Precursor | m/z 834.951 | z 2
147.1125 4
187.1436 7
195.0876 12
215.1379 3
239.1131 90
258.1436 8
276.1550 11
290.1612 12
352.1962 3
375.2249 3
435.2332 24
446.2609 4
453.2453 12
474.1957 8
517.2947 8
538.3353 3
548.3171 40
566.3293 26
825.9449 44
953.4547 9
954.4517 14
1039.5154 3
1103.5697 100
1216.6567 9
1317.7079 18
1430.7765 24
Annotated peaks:
147.11  y1+
187.14  internal TL-CO
215.14  internal TL
239.11  b2+
258.14  y2-H2O+
276.16  y2+
352.20  b3+
375.22  y3+
435.23  b4-H2O+
446.26  y4+
453.25  b4+
474.20  internal PFND
517.29  y5+
538.34  a5+
548.32  b5-H2O+
566.33  b5+
825.94  parent-H2O++
1039.52  b9+
1103.57  y10+
1216.66  y11+
1317.71  y12+
1430.78  y13+
First choice: HTLTLPFNDIAAVEK, probability 99%
PTMs: none
Calculated monoisotopic mass: 1667.8883 Da
Explained intensity: 91%
Bond coverage: 10 of 14
Protein's organism: Pseudomonas putida
Residues whose order the peaks leave open: H1-T2, P6-D9

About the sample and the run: This sample is of Pseudomonas putida KT2440 origin. Conditions of this sample: strain: PaW85 (KT2440 isogenic); material: whole cells; genotype: rluA deletion; medium: M9 glucose + casamino acids; time: mid-log phase. Protease used: trypsin. Spectra were acquired on LTQ Orbitrap XL.